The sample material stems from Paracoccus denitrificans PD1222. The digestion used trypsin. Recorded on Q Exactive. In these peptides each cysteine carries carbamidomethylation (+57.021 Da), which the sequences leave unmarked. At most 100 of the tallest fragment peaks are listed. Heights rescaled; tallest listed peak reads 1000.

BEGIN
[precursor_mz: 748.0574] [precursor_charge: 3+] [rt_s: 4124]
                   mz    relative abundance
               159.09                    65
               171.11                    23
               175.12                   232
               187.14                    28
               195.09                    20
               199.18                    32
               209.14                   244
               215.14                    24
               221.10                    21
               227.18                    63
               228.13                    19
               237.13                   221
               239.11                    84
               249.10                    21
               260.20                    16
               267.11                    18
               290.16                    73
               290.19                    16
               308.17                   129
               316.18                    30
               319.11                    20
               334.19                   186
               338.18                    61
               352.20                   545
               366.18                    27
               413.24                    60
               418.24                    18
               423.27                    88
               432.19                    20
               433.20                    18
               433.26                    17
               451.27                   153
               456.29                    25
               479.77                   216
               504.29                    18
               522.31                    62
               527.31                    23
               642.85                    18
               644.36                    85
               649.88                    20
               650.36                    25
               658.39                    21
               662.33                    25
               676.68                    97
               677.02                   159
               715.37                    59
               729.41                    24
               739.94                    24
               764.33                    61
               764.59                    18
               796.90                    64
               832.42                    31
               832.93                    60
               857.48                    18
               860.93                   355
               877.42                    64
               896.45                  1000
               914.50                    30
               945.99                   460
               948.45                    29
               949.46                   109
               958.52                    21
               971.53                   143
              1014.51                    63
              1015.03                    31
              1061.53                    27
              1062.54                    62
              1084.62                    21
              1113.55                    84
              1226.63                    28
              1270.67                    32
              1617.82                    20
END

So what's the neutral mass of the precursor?
That works out to 2241.150 Da: (m/z − 1.00728) × 3.

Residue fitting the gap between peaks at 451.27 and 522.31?
Here the gap is 71.04, a match for alanine (A) with its residue mass of 71.04.

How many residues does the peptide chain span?
20 residues long.

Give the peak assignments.
m/z 175.12: y1 +R
m/z 644.36: y5
m/z 958.52: y8 +ASR
m/z 479.77: y8^2
m/z 715.37: y12^2
m/z 796.90: y13^2 +Y
m/z 832.42: y14^2 +A
m/z 860.93: y15^2 +G
m/z 896.45: y16^2 +A
m/z 945.99: y17^2 +V
m/z 1014.51: y18^2 +H
m/z 676.68: y18^3
m/z 215.14: b2 +LT
m/z 352.20: b3 +H
m/z 451.27: b4 +V
m/z 522.31: b5 +A
m/z 650.36: b7 +GA
m/z 1113.55: y10-NH3
m/z 1226.63: y11-NH3
m/z 334.19: b3-H2O
m/z 433.26: b4-H2O
m/z 504.29: b5-H2O
m/z 187.14: a2
m/z 423.27: a4
m/z 171.11: VA internal
m/z 209.14: HV-CO internal
m/z 221.10: TH-H2O internal
m/z 228.13: VAG internal
m/z 237.13: HV internal
m/z 239.11: TH internal
m/z 308.17: HVA internal
m/z 338.18: THV internal
m/z 159.09: imm. W
m/z 677.02: y18^3 isotope
m/z 832.93: y14^2 isotope

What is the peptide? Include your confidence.
* LTHVAGAYWLGDASRPMLQR (prob. 0.99)